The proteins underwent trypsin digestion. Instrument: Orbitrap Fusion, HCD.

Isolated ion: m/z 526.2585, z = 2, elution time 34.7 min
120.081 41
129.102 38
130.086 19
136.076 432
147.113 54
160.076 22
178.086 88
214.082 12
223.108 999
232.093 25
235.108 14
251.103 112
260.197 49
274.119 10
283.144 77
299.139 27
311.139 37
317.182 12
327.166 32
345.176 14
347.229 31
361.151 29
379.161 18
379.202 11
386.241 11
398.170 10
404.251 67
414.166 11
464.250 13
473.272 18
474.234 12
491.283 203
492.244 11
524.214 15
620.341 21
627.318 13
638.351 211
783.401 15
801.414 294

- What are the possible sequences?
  {"SYYFSGSLK": "high"}

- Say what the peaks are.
  y1 at 147.113, y2 at 260.197, y3 at 347.229, y4 at 404.251, y5 at 491.283, y6 at 638.351, y7 at 801.414, b2 at 251.103, b3 at 414.166, y1-H2O at 129.102, y1-NH3 at 130.086, y4-H2O at 386.241, y5-H2O at 473.272, y6-H2O at 620.341, y7-H2O at 783.401, y8-NH3 2+ at 474.234, a2 at 223.108, int SGS-H2O at 214.082, int SGS at 232.093, int FS at 235.108, int YF-CO at 283.144, int YF at 311.139, int SGSL at 345.176, int FSGS at 379.161, int YFS at 398.170, immonium F at 120.081, immonium Y at 136.076